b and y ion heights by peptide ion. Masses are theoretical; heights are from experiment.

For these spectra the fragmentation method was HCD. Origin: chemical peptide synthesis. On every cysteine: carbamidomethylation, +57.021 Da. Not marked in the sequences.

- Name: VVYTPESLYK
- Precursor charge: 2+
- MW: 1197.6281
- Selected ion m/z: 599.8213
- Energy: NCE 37
       m/z        int assignment
--------------------------------
   147.113         15         y1
   199.144         73         b2
   310.176         37         y2
   362.207          5         b3
   368.697         21       y6^2
   419.221          2       y7^2
   423.260         16         y3
   463.255          1         b4
   510.292         41         y4
   639.335         11         y5
   736.388        100         y6
   837.435         24         y7
  1000.499         26         y8
  1099.567          3         y9
//

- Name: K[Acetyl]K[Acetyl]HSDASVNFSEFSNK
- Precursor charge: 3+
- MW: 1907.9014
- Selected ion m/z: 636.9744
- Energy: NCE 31
       m/z        int assignment
--------------------------------
   147.113          7         y1
   239.642          2       b3^2
   261.156         13         y2
   340.672         34       b5^2
   341.218          7         b2
   348.188         26         y3
   376.190         25       b6^2
   419.706         39       b7^2
   429.703          6       y7^2
   469.241          7       b8^2
   478.277         13         b3
   495.256         34         y4
   526.262         22       b9^2
   565.309          6         b4
   599.796         13      b10^2
   624.299         34         y5
   680.336         23         b5
   711.331        100         y6
   751.373         41         b6
   838.405         75         b7
   858.399         54         y7
   937.474         22         b8
   972.442         77         y8
  1051.517         29         b9
  1071.510          7         y9
//

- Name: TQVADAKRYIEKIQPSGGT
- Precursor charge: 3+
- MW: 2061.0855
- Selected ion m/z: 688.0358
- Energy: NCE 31
       m/z        int assignment
--------------------------------
   120.066          7         y1
   177.087          3         y2
   230.114        100         b2
   321.140          2         y4
   329.182         15         b3
   418.193         48         y5
   515.246          2         b5
   546.252          8         y6
   573.817          1      b10^2
   638.338          1      b11^2
   702.386          2      b12^2
   738.912          2      y13^2
   758.928          3      b13^2
   774.431         16      y14^2
   787.431          2         y8
   822.957         13      b14^2
   831.944         14      y15^2
   867.463         60      y16^2
   871.483          1      b15^2
   914.999          2      b16^2
   916.473          3         y9
   916.997         87      y17^2
   943.510          2      b17^2
   972.021          3      b18^2
   981.026          3      y18^2
  1029.557          1        y10
  1192.621          1        y11
//

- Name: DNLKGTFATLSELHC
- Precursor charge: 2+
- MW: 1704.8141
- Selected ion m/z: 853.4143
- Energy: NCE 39
       m/z        int assignment
--------------------------------
   179.048         21         y1
   230.077        100         b2
   316.107         87         y2
   343.161          7         b3
   429.191         16         y3
   471.256          1         b4
   528.278          7         b5
   558.234          5         y4
   629.325          3         b6
   645.266         10         y5
   682.337          2      y12^2
   758.350          5         y6
   847.431          2         b8
   859.398          4         y7
   930.435          5         y8
   948.479          1         b9
  1077.503          2         y9
  1178.551          1        y10
  1235.573          5        y11
  1363.667          2        y12
//

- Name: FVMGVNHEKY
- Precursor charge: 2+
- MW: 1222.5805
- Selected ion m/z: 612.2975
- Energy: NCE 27
       m/z        int assignment
--------------------------------
   182.081          8         y1
   247.144        100         b2
   310.176         11         y2
   378.185          5         b3
   395.198          3       y6^2
   423.709          4       y7^2
   435.206          6         b4
   439.219          5         y3
   489.229         63       y8^2
   521.761          7       b9^2
   534.274          2         b5
   538.763         16       y9^2
   576.278          7         y4
   648.317          2         b6
   690.321         12         y5
   785.376          3         b7
   789.389          5         y6
   846.410         37         y7
   914.419          5         b8
   977.451         82         y8
  1042.514          2         b9
  1076.519          4         y9
//

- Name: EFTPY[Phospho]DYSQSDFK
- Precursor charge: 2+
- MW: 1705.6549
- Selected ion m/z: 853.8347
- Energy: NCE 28
       m/z        int assignment
--------------------------------
   147.113          4         y1
   277.118          7         b2
   294.181          9         y2
   378.166          2         b3
   409.208          1         y3
   496.240          4         y4
   624.299          1         y5
   665.255        100      y10^2
   711.331          5         y6
   715.779         22      y11^2
   874.394          4         y7
   989.421          5         y8
  1232.451          5         y9
  1329.504         19        y10
  1430.551          1        y11
//